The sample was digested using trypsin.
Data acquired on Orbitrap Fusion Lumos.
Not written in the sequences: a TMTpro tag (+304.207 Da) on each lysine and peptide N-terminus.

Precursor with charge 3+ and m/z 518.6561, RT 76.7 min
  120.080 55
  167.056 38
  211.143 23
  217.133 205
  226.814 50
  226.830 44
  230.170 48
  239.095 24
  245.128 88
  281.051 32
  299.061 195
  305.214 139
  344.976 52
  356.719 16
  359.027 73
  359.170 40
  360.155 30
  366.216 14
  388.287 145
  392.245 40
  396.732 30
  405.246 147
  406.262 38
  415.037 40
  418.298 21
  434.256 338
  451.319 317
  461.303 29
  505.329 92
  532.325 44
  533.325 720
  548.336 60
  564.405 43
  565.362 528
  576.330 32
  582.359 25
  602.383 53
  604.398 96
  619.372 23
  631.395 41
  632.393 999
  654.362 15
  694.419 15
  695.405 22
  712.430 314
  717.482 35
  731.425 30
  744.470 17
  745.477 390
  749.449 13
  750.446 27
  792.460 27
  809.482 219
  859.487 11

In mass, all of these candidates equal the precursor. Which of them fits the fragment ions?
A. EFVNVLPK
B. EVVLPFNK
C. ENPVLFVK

Selected: B, EVVLPFNK. Matches (b and y ions) = 2 for A, 10 for B and 2 for C.

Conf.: very strong
Assigned peaks:
b3: 632.393
b2: 533.325
y2: 565.362
b4: 745.477
b1: 434.256
y1: 451.319
y3: 712.430
y4: 809.482
int PF-CO: 217.133
y4++: 405.246
whole tag: 305.214
a3: 604.398
a2: 505.329
int PF: 245.128
y2-NH3: 548.336
immonium F: 120.080
int PFN: 359.170
a1: 406.262
a4: 717.482
y4-NH3++: 396.732
y4-NH3: 792.460
int LP: 211.143
y3-NH3: 695.405
y3++: 356.719
y3-H2O: 694.419